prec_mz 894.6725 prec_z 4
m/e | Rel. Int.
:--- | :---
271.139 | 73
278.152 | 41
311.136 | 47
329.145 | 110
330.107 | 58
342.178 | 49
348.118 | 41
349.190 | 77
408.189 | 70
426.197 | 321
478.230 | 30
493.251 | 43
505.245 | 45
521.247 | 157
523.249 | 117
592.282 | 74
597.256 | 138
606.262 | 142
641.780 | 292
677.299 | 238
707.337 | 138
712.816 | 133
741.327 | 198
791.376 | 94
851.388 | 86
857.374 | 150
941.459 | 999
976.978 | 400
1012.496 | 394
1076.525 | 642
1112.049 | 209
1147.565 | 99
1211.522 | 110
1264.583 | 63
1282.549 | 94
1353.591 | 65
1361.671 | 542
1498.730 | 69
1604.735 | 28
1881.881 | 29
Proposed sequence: SSGPPPPSGSSGSEAAAGAAAPASQHPATGTGAVQTEAMK
Estimated confidence: high
Mods: none
Chemical formula: C147H235N45O57S
Error: +0.4 ppm
Share of listed intensity explained: 74%
Precursor neutral mass: 3574.661 Da
Matched peaks: 271.139 -> AAAG internal, 278.152 -> y2, 311.136 -> b4-H2O, 329.145 -> b4, 349.190 -> y3, 408.189 -> b5-H2O, 426.197 -> b5, 478.230 -> y4, 505.245 -> b6-H2O, 521.247 -> PASQH internal, 523.249 -> b6, 707.337 -> b8, 851.388 -> b10, 941.459 -> y19^2+, 976.978 -> y20^2+, 1012.496 -> y21^2+, 1076.525 -> y23^2+, 1112.049 -> y24^2+, 1147.565 -> y25^2+, 1211.522 -> b14, 1282.549 -> b15, 1353.591 -> b16, 1361.671 -> y14, 1498.730 -> y15

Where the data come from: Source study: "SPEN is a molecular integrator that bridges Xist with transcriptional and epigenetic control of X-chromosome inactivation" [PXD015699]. This one is from Mus musculus. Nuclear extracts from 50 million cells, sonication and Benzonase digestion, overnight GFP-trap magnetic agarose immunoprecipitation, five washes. Recorded for this sample: material: nuclear extract; extract: GFP-trap immunoprecipitate. Digestion was done with trypsin. Measured on Q Exactive HF-X (HCD).